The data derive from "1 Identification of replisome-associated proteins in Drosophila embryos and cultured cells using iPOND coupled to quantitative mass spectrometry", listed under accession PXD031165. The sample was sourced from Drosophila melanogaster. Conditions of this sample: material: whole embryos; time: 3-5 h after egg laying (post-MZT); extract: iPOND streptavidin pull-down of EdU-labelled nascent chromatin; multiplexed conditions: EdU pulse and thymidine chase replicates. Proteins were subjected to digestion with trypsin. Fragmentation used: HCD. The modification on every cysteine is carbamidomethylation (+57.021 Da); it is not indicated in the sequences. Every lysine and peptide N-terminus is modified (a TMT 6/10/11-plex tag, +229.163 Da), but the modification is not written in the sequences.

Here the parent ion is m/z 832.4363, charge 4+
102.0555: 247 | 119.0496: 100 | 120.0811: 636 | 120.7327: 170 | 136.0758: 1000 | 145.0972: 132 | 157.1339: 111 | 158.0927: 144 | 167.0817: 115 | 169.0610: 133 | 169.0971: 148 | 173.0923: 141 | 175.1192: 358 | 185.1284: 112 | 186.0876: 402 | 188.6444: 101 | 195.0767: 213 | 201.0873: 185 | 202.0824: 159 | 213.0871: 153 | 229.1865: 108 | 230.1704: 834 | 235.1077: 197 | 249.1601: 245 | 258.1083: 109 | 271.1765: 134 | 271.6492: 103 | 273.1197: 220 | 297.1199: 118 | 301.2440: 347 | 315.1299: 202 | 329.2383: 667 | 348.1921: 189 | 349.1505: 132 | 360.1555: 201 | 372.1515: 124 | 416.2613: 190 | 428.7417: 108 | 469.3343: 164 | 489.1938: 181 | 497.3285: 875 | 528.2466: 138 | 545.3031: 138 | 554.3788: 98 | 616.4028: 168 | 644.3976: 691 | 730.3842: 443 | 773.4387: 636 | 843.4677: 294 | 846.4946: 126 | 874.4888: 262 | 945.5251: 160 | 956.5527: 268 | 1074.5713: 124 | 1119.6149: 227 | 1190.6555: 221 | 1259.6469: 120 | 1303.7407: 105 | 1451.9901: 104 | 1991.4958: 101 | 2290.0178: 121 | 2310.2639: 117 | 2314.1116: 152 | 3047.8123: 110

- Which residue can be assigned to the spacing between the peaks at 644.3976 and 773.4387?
  Subtraction gives 129.0411, which matches the residue mass of glutamate (E) (129.0426).

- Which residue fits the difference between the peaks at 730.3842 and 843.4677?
  With a residue mass of 113.0841, leucine or isoleucine (L/I) matches the gap of 113.0835.

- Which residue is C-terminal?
  Arginine, i.e. R.

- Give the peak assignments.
  Imm-Y: 136.0758
b(3): 497.3285
tag ion: 230.1704
b(4): 644.3976
b(1): 329.2383
Imm-F: 120.0811
b(5): 773.4387
y(6): 730.3842
int(GQ): 186.0876
y(1): 175.1192
a(1): 301.2440
y(7): 843.4677
y(8): 956.5527
b(6): 874.4888
Imm-E: 102.0555
y(9): 1119.6149
y(10): 1190.6555
int(SNA): 273.1197
int(EGQ): 315.1299
int(AY): 235.1077
y(3): 416.2613
int(IAY): 348.1921
int(AE): 201.0873
a(4): 616.4028
a(3): 469.3343
b(7): 945.5251
int(SN): 202.0824
int(PA): 169.0971
y(1)-NH3: 158.0927
int(TA): 173.0923
y(4): 545.3031
y(2)-NH3: 271.1765
int(TA-CO): 145.0972
int(GQY): 349.1505
a(6): 846.4946
int(NEQ): 372.1515
b(8): 1074.5713
b(10): 1259.6469
int(EGQ-H2O): 297.1199
int(AI): 185.1284
int(AI-CO): 157.1339
int(EQ): 258.1083
y(11): 1303.7407

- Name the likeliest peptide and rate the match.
  VPAFETAEGQYLSESNAIAYLLANEQLR (prob. 0.99)

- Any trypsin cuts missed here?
  No.

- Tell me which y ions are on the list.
  y1, y3, y4, y6, y7, y8, y9, y10 and y11.

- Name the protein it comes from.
  Elongation factor 1-gamma (eEF1gamma, Q9NJH0), residues 55 to 82.

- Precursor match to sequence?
  Against the calculated m/z of 832.4331, the error is +3.8 ppm.